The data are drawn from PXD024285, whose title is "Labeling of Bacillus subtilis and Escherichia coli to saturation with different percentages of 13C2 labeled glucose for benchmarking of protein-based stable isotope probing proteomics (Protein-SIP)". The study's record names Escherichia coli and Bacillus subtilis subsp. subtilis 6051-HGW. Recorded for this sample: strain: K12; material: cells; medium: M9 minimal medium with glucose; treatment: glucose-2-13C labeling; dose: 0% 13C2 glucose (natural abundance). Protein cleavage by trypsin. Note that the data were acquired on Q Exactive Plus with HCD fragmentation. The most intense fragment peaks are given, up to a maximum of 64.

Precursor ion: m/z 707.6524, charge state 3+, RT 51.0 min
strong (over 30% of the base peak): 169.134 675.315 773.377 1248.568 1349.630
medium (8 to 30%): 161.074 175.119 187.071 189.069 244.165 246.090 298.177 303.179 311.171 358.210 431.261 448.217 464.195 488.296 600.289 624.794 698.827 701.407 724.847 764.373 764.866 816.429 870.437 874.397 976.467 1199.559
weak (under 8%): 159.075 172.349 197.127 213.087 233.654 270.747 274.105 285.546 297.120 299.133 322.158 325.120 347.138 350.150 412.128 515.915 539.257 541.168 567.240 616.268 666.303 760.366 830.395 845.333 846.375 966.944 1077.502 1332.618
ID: GMGESNPVTGNTC[Carbamidomethyl]DNVK[Carbamidomethyl]QR [90%]
Chemical formula: C82H137N29O33S2; Calculated monoisotopic mass: 2119.9375 Da; Intensity explained: 72%; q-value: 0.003; Source protein: Outer membrane protein A (ompA, P0A911); Species: Escherichia coli; Measured neutral mass: 2119.935 Da; Order not fixed by the main ion series: G1-M2, E4-S5, G10-N11, N15-V16
Matched peaks:
y1+: 175.119
y2+: 303.179
y3+: 488.296
y5+: 701.407
y6+: 816.429
y7+: 976.467
y8+: 1077.502
y8++: 539.257
y10+: 1248.568
y10++: 624.794
y11+: 1349.630
y11++: 675.315
y12++: 724.847
y13++: 773.377
y14++: 830.395
y17++: 966.944
b2+: 189.069
b3+: 246.090
y10-NH3++: 616.268
y11-NH3+: 1332.618
y11-H2O++: 666.303
y13-H2O++: 764.373
y13-NH3++: 764.866
a2+: 161.074
int. TG: 159.075
int. PV-CO: 169.134
int. GE: 187.071
int. PV: 197.127
int. GES: 274.105
int. PVT: 298.177
int. SNP: 299.133
int. NPV: 311.171